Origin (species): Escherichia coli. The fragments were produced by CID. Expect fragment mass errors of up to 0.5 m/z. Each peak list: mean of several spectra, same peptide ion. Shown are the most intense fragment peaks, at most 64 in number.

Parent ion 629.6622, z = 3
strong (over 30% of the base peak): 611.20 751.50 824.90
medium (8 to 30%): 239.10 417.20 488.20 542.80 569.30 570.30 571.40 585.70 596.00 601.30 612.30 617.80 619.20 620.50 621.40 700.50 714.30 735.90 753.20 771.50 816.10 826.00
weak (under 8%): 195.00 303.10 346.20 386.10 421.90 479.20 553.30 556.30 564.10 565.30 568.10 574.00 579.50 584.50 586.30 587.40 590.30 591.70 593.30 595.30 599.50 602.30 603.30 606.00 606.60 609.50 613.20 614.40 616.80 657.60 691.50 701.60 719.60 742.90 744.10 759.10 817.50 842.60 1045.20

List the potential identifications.
THFTSGGELDKLLAAGRN, very strong

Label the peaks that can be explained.
346.20: y3
417.20: y4
488.20: y5
601.30: y6
714.30: y7
842.60: y8
479.20: y9(2+)
751.50: y15(2+)
824.90: y16(2+)
596.00: y17(3+)
239.10: b2
386.10: b3
700.50: b13(2+)
735.90: b14(2+)
771.50: b15(2+)
585.70: b17(3+)
816.10: y16-H2O(2+)
556.30: b5-H2O
603.30: a6
602.30: y6 M+1

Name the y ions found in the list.
y3, y4, y5, y6, y7, y8, y9, y15, y16 and y17.

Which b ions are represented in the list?
b2, b3, b13, b14, b15 and b17.